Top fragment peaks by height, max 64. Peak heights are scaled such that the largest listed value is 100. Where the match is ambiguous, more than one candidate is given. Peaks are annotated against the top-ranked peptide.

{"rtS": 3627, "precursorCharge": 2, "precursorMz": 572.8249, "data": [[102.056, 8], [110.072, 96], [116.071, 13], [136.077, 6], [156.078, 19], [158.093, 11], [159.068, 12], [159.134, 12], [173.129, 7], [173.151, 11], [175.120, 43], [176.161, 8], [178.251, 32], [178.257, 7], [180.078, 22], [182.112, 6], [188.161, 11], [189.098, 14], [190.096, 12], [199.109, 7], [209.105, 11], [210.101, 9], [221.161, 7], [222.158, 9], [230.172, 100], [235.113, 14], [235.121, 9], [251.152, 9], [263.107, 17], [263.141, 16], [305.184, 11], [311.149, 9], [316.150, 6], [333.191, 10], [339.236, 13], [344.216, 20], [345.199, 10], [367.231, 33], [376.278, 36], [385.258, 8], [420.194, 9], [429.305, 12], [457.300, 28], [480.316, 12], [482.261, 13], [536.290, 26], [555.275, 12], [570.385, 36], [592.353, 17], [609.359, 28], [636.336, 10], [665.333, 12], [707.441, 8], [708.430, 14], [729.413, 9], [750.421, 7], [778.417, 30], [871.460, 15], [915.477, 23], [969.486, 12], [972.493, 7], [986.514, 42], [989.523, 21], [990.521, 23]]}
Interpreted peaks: 230.172 (cleaved tag) | 110.072 (immonium H) | 175.120 (y1) | 367.231 (b1) | 778.417 (y6) | 609.359 (b3) | 536.290 (y4) | 871.460 (b5) | 708.430 (b4) | 339.236 (a1) | 480.316 (b2) | 665.333 (y5) | 158.093 (y1-17) | 420.194 (y3-17) | 102.056 (immonium E)
Candidate peptides:
- [TMT6plex]-HIEVM[Dioxidation]VR | highly likely
Chemical formula: C46[13C]4H86N13[15N]O14S | Bonds covered: 6 of 6 | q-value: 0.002 | Observed mass: 1143.635 Da

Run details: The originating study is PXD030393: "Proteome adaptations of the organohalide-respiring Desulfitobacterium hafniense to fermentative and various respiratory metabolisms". Source organism: Desulfitobacterium hafniense DCB-2. The sample: strain: DCB-2; material: cells; extract: OFF-Gel peptide fraction; fraction: 09. For digestion, trypsin was used. Which instrument and fragmentation? Orbitrap Fusion Lumos and HCD.